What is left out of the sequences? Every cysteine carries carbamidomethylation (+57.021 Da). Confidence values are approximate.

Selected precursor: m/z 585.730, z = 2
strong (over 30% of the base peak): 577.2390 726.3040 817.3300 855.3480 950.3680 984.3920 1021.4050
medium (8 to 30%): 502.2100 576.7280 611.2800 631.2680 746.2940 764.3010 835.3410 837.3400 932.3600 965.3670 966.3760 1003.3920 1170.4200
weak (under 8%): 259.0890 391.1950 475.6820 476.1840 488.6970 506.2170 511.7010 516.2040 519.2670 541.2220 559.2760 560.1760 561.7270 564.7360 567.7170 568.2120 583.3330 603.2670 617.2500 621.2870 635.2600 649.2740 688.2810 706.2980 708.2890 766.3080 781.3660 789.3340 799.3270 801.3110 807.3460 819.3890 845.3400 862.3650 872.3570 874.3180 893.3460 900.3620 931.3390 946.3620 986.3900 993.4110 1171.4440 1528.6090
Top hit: GEEEDKFDAM (99%)
Intensity explained: 71%
Precursor neutral mass: 1169.445 Da
Peptide ends: one end was not made by the enzyme
Residues whose order the peaks leave open: G1-E2
Ions assigned:
m/z 259.09: internal-EE
m/z 391.20: internal-DKF
m/z 475.68: b8^2
m/z 502.21: internal-EEDK
m/z 506.22: internal-DKFD
m/z 560.18: b5
m/z 576.73: prec-18^2
m/z 611.28: y5
m/z 688.28: b6
m/z 708.29: y6-18
m/z 726.30: y6
m/z 807.35: a7
m/z 817.33: b7-18
m/z 835.34: b7
m/z 837.34: y7-18
m/z 855.35: y7
m/z 932.36: b8-18
m/z 950.37: b8
m/z 966.38: y8-18
m/z 984.39: y8
m/z 993.41: a9
m/z 1003.39: b9-18
m/z 1021.41: b9

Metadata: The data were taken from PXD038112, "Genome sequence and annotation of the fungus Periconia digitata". The sample derives from Periconia digitata. The sample: strain: Y3 (CNCM I-4278); material: mycelium. Proteins were digested with trypsin. What were the spectra measured on? timsTOF Pro.